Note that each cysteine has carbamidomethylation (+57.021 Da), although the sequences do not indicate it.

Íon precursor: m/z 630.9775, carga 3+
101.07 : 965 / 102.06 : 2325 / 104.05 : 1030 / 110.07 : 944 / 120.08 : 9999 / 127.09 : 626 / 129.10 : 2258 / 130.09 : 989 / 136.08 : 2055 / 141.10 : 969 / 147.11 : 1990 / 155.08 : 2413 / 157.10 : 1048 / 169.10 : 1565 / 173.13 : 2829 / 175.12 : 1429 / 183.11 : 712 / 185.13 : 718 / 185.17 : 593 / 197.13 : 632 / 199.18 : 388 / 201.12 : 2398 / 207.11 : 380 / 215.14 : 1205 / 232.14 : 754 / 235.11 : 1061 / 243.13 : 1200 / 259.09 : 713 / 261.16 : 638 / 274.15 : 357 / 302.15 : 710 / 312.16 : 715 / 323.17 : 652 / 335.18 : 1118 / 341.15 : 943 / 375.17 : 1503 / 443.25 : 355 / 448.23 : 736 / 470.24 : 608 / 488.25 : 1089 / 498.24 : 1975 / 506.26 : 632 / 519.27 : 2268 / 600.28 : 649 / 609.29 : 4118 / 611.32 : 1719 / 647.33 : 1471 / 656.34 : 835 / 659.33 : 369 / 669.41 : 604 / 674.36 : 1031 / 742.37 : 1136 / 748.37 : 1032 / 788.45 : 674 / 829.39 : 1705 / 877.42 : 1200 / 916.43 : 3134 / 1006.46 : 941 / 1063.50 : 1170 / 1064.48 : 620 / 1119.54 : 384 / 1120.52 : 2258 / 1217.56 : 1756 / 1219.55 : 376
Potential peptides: {"ISFGTPAPGFSSMLYGMK": "99%"}
PTMs: none
Elemental formula: C87H131N19O24S2
Identified fragments: 104.05 -> immonium M | 120.08 -> immonium F | 127.09 -> int. PG-CO | 129.10 -> y1-H2O | 130.09 -> y1-NH3 | 136.08 -> immonium Y | 141.10 -> int. PA-CO | 147.11 -> y1 | 155.08 -> int. PG | 169.10 -> int. PA | 173.13 -> a2 | 183.11 -> b2-H2O | 201.12 -> b2 | 207.11 -> int. SF-CO | 235.11 -> int. SF | 302.15 -> int. PGF | 323.17 -> int. PAPG | 470.24 -> int. PAPGF | 488.25 -> b5-H2O | 498.24 -> y4 | 506.26 -> b5 | 600.28 -> y11-H2O 2+ | 609.29 -> y11 2+ | 611.32 -> y5 | 656.34 -> b7-H2O | 674.36 -> b7 | 742.37 -> y6 | 829.39 -> y7 | 916.43 -> y8 | 1063.50 -> y9 | 1120.52 -> y10 | 1217.56 -> y11

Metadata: Sample: Homo sapiens. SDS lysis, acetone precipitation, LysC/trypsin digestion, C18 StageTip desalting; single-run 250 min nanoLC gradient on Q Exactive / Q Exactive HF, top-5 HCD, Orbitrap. Sample details: material: cell line; strain: TOV112DR. Protein digestion was performed with trypsin. Precursor fragmentation: HCD.